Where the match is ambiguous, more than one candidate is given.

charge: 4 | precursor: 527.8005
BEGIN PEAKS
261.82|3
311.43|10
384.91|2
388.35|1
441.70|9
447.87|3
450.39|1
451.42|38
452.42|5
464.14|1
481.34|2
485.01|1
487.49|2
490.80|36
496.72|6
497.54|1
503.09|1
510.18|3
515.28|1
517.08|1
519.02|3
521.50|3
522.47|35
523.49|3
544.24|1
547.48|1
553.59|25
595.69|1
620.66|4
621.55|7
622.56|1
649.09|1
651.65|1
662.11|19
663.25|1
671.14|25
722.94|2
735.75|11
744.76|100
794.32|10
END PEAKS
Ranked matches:
1) [+304.2071]-C[+57.0215]LHPLANETFVAK[+304.2071] [high, 95%]
Modified residues: a TMTpro tag on the N-terminus, carbamidomethylation on C1 and a TMTpro tag on K13 | Chemical formula: C83[13C]14H156N20[15N]4O25S | Error: -0.8 ppm | Bonds covered: 5 of 12 | Taxon: Homo sapiens | Neutral mass: 2107.173 Da | Order taken from the database: C1-E8
Annotation:
- 451.42: y1
- 522.47: y2
- 261.82: y2^2
- 621.55: y3
- 311.43: y3^2
- 620.66: b8^2
- 671.14: b9^2
- 744.76: b10^2
- 794.32: b11^2
- 662.11: b9-H2O^2
- 735.75: b10-H2O^2
- 452.42: y1 13C
- 622.56: y3 13C

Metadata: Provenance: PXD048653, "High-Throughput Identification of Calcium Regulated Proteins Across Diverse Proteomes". Organism of origin: Homo sapiens. Sample details: strain: HEK293T; material: cell lysate, soluble fraction after heating; treatment: thermal gradient 42-62 °C (PISA). For digestion, trypsin was used. Which instrument and fragmentation? Orbitrap Eclipse and CID. Low-resolution MS/MS; allow 0.5 m/z on fragment masses.